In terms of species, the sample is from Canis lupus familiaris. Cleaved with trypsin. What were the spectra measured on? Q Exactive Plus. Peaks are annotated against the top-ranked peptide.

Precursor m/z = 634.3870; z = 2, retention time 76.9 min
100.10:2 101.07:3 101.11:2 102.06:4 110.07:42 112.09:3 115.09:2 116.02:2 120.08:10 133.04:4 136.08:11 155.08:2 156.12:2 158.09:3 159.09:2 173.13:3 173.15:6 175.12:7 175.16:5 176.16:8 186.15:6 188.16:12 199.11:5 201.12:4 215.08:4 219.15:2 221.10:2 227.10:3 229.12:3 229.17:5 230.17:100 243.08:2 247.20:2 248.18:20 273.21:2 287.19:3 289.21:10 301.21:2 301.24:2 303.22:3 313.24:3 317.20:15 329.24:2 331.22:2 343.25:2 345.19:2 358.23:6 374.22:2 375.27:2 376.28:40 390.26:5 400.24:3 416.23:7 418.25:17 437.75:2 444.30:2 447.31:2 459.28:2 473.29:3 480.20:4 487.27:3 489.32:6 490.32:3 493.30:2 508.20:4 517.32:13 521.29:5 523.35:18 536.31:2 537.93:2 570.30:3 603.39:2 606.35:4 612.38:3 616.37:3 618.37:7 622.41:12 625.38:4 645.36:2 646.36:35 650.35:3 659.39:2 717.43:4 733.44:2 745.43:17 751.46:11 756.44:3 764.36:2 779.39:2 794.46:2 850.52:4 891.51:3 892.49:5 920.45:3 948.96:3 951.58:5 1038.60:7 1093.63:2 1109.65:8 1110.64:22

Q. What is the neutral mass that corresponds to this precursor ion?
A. 1266.759 Da, obtained as 2 × (m/z − 1.00728).

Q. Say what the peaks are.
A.
y1 376.28
y2 523.35
y3 622.41
y4 751.46
y5 850.52
y6 951.58
b1 317.20
b2 418.25
b3 517.32
b4 646.36
b5 745.43
b6 892.49
b2-H2O 400.24
a1 289.21
a2 390.26
a3 489.32
a4 618.37
a5 717.43
precursor-H2O^2 625.38
immonium E 102.06
immonium F 120.08
whole tag 230.17

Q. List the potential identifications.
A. [TMT6plex]-STVEVFK[TMT6plex]
Chance of being right: 99%
Lower-ranked matches: none found

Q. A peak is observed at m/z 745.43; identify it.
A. The peak at m/z 745.43 is assigned to b5, which represents the first 5 residues (STVEV), charge 1+.

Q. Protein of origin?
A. Paraoxonase (PON1, A0A8C0NUH5), residues 139 to 145.

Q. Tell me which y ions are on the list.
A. y1, y2, y3, y4, y5 and y6.